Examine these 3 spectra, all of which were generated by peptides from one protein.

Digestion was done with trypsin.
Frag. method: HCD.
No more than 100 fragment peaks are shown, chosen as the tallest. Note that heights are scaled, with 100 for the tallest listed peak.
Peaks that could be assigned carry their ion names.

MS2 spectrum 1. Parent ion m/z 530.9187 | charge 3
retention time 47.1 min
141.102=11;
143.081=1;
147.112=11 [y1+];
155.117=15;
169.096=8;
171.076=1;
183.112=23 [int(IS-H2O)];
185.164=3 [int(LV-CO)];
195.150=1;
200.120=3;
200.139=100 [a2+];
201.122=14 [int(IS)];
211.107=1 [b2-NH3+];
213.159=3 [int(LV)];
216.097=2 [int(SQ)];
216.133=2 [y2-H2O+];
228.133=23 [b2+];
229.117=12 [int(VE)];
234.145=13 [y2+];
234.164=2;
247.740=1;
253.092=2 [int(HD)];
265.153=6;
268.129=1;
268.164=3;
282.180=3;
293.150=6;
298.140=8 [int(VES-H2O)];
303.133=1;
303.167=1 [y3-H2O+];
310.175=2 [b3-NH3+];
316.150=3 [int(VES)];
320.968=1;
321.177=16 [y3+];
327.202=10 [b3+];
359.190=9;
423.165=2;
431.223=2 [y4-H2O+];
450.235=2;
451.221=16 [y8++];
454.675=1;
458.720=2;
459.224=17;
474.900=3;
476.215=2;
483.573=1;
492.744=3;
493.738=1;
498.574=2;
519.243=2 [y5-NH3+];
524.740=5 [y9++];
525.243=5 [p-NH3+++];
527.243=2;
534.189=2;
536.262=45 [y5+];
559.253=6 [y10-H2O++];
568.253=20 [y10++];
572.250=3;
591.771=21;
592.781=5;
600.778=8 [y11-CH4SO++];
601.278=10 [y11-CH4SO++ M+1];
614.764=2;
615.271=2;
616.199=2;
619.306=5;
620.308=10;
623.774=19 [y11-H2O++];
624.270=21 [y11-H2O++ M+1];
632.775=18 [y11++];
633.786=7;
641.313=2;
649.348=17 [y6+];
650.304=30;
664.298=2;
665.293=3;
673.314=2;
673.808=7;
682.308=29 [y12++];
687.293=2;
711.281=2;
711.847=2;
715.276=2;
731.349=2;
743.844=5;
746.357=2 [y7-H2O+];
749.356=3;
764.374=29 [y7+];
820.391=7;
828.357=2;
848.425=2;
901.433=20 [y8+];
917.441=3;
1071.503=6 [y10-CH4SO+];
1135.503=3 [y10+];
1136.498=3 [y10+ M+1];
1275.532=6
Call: NLVESM(ox)HDISQSSK
Probability correct: 0.99

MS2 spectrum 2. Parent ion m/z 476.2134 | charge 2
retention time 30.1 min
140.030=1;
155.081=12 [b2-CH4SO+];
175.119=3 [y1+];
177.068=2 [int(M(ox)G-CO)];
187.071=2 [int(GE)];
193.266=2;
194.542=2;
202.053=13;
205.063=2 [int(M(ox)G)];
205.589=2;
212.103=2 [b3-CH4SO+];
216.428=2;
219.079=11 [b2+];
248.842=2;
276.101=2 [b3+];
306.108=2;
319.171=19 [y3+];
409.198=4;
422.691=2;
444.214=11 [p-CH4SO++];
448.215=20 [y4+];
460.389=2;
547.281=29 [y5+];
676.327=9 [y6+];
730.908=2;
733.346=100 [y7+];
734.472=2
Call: AM(ox)GEVEGSR
Probability correct: 0.99

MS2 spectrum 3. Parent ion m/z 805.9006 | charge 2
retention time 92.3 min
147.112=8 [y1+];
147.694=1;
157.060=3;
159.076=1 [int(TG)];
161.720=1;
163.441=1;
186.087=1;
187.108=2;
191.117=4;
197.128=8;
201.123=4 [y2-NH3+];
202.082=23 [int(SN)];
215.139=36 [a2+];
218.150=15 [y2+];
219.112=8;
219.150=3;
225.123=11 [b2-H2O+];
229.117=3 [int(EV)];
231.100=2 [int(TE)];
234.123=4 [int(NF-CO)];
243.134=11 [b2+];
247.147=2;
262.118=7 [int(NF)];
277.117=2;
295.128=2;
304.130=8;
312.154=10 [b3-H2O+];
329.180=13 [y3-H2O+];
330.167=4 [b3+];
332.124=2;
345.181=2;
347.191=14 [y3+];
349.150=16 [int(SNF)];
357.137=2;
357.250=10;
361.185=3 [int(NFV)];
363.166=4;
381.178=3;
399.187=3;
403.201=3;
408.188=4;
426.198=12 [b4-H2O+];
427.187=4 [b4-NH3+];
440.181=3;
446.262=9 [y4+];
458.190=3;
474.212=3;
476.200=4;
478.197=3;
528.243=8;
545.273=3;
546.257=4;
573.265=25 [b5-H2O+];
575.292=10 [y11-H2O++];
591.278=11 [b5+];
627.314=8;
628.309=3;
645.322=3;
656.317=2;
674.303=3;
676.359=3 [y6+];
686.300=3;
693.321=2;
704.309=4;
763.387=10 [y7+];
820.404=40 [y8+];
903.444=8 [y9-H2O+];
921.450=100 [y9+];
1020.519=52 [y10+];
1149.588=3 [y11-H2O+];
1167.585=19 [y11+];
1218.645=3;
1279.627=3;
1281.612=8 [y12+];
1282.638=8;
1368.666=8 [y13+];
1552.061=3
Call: ELSNFVTGSTEVEAK
Probability correct: 0.99

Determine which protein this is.
Chemotaxis protein (Bd0663, Q6MQ24, Bdellovibrio bacteriovorus).

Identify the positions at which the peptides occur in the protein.
AMGEVEGSR (56-64), NLVESMHDISQSSK (307-320), ELSNFVTGSTEVEAK (475-489).

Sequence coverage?
That is 38 of 549 residues, so 7%.